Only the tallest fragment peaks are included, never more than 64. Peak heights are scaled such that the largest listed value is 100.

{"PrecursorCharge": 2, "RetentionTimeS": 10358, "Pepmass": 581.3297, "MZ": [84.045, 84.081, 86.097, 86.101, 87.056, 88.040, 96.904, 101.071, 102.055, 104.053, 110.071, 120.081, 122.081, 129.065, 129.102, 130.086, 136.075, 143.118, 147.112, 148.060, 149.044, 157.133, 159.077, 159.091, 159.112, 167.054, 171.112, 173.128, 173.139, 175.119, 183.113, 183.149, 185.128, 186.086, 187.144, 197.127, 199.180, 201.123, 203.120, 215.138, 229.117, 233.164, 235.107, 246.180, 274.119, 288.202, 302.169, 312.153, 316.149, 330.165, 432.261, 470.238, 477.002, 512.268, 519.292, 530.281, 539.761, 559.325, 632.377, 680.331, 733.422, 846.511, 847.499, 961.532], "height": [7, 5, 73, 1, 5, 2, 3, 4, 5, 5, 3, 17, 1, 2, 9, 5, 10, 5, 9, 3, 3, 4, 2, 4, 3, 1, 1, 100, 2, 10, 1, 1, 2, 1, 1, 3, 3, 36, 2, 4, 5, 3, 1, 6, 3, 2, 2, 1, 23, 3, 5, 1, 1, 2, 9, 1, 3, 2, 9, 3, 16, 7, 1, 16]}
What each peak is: 147.112 -> y1, 246.180 -> y2, 432.261 -> y3, 519.292 -> y4, 632.377 -> y5, 733.422 -> y6, 846.511 -> y7, 961.532 -> y8, 201.123 -> b2, 316.149 -> b3, 530.281 -> b5, 129.102 -> y1-H2O, 130.086 -> y1-NH3, 183.113 -> b2-H2O, 512.268 -> b5-H2O, 173.128 -> a2, 187.144 -> internal-LT-CO, 197.127 -> internal-LT-H2O, 215.138 -> internal-LT, 229.117 -> internal-LD, 274.119 -> internal-SW, 302.169 -> internal-TLS, 312.153 -> internal-DLT-H2O, 330.165 -> internal-DLT, 84.081 -> immonium K-NH3, 86.097 -> immonium L/I, 88.040 -> immonium D, 159.091 -> immonium W
Candidates:
1. SLDLTLSWVK 99%
Modified residues: none
Calculated mass: 1160.6441 Da
Precursor error: +0.6 ppm
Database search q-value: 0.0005
Observed mass: 1160.645 Da
Order not shown by the fragments: S1-L2

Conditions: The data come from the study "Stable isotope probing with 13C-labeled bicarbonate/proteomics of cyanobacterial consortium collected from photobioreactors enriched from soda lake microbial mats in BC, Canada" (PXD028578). Origin (species): Phormidium sp. OSCR. The sample: material: cell pellet; treatment: 13C-bicarbonate (2% 13C); setting: stirred photobioreactor, 16:8 h light:dark. Digestion: trypsin. The spectra come from Q Exactive, and fragmentation was by HCD.